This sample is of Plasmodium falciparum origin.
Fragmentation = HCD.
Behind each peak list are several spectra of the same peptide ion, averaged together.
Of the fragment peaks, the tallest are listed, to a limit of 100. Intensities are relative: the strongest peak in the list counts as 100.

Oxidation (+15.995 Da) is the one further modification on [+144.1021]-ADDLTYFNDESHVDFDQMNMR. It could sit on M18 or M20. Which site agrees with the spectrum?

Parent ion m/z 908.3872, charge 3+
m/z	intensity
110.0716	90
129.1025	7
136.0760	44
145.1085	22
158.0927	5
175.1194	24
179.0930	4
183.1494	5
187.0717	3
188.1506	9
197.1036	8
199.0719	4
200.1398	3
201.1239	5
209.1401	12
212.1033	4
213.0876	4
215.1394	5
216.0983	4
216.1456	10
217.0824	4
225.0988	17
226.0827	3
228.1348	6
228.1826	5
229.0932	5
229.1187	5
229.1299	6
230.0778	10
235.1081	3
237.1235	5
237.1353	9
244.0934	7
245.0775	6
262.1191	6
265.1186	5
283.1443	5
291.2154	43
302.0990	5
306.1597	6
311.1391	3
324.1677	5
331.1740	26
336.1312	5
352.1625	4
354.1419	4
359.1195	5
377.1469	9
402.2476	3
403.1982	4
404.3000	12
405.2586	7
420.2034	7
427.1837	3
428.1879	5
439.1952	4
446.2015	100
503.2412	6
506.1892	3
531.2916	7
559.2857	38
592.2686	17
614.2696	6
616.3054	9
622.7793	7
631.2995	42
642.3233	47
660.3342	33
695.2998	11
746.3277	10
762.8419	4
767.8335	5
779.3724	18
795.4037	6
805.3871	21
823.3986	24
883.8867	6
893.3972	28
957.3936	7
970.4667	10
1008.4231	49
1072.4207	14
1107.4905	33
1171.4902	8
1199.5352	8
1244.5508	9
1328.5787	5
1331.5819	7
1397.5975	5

M18 is the site: [+144.1021]-ADDLTYFNDESHVDFDQM[+15.9949]NMR. On the basis of y2 at 306.1597 and y3 at 420.2034, the site that fits is M18, not M20.

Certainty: near certain
Ion assignments: 110.0716: Imm-H; 136.0760: Imm-Y; 145.1085: tag ion; 158.0927: y1-NH3; 175.1194: y1; 188.1506: a1; 197.1036: int. SH-CO; 199.0719: int. ES-H2O; 201.1239: int. DL-CO; 209.1401: int. HV-CO; 215.1394: int. LT; 216.0983: int. DQ-CO; 216.1456: b1; 217.0824: int. ES; 225.0988: int. SH; 229.1187: int. DL; 230.0778: int. ND; 237.1235: int. TY-CO; 237.1353: int. HV; 244.0934: int. DQ; 245.0775: int. DE; 262.1191: int. FN; 265.1186: int. TY; 283.1443: int. YF-CO; 306.1597: y2; 311.1391: int. YF; 324.1677: int. SHV; 331.1740: b2; 336.1312: int. ESH-H2O; 352.1625: int. HVD; 354.1419: int. ESH; 359.1195: int. NDE; 377.1469: int. FND; 420.2034: y3; 428.1879: b3-H2O; 439.1952: int. SHVD; 446.2015: b3; 503.2412: y4-CH4SO; 506.1892: int. FNDE; 531.2916: a4; 559.2857: b4; 631.2995: y5-CH4SO; 642.3233: b5-H2O; 660.3342: b5; 695.2998: y5; 746.3277: y6-CH4SO; 767.8335: b12-H2O 2+; 795.4037: a6; 805.3871: b6-H2O; 823.3986: b6; 883.8867: b14 2+; 893.3972: y7-CH4SO; 957.3936: y7; 970.4667: b7; 1008.4231: y8-CH4SO; 1072.4207: y8; 1107.4905: y9-CH4SO; 1171.4902: y9; 1199.5352: b9; 1244.5508: y10-CH4SO; 1328.5787: b10; 1331.5819: y11-CH4SO; 1397.5975: b11-H2O